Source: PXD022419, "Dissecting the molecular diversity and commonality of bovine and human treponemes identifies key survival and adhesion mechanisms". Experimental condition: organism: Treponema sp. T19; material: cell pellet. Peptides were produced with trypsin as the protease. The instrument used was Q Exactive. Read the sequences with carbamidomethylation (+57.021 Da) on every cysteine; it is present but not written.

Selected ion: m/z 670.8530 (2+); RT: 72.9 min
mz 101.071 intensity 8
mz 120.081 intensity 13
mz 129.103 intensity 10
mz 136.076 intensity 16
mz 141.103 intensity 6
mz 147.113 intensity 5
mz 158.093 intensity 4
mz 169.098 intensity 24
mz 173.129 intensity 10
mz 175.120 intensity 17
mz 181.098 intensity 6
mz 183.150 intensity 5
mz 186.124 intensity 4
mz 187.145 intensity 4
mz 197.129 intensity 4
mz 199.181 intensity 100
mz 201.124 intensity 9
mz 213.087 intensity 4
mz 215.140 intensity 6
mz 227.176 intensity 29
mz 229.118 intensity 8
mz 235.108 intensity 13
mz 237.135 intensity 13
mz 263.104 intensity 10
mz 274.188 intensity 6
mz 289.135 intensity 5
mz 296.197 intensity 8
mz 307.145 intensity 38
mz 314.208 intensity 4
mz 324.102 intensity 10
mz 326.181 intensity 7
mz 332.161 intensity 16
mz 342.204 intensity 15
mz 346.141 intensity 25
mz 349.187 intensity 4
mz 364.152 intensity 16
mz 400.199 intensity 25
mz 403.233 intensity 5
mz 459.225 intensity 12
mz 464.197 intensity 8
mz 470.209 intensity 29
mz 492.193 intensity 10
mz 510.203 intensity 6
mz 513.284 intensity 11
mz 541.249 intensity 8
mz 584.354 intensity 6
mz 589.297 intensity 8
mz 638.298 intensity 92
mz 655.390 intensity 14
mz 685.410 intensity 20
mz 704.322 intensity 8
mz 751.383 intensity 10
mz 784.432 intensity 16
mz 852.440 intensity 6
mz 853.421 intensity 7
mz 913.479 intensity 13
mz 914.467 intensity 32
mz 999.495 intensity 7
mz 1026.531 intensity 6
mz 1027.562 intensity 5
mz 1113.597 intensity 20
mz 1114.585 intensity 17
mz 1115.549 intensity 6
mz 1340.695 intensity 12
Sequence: IIDFTLPAYCK
Confidence: 99%
PTMs: only the fixed ones
Formula: C63H97N13O17S
Monoisotopic mass: 1339.6846 Da
Mass error: +5.1 ppm
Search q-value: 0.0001
Order not shown by the fragments: F4-T5
Fragment matches: 199.181 -> a2+, 638.298 -> y5+, 307.145 -> y2+, 227.176 -> b2+, 470.209 -> y3+, 346.141 -> DFT-H2O internal, 169.098 -> PA internal, 364.152 -> DFT internal, 332.161 -> PAY internal, 136.076 -> imm(Y), 342.204 -> b3+, 120.081 -> imm(F), 235.108 -> AY internal, 1340.695 -> precursor+, 263.104 -> DF internal, 129.103 -> y1-H2O+, 324.102 -> YC internal, 751.383 -> y6+, 492.193 -> PAYC internal, 201.124 -> ID-CO internal, 229.118 -> ID internal, 541.249 -> y4+, 999.495 -> y8+, 215.140 -> TL internal, 141.103 -> PA-CO internal, 289.135 -> y2-H2O+, 147.113 -> y1+, 187.145 -> TL-CO internal, 314.208 -> a3+, 197.129 -> TL-H2O internal
Further peaks fit a co-eluting peptide: LLSLEEALQPAR [z=2] - 175.120 -> y1+, 584.354 -> y5+, 655.390 -> y6+, 784.432 -> y7+, 913.479 -> y8+, 1113.597 -> y10+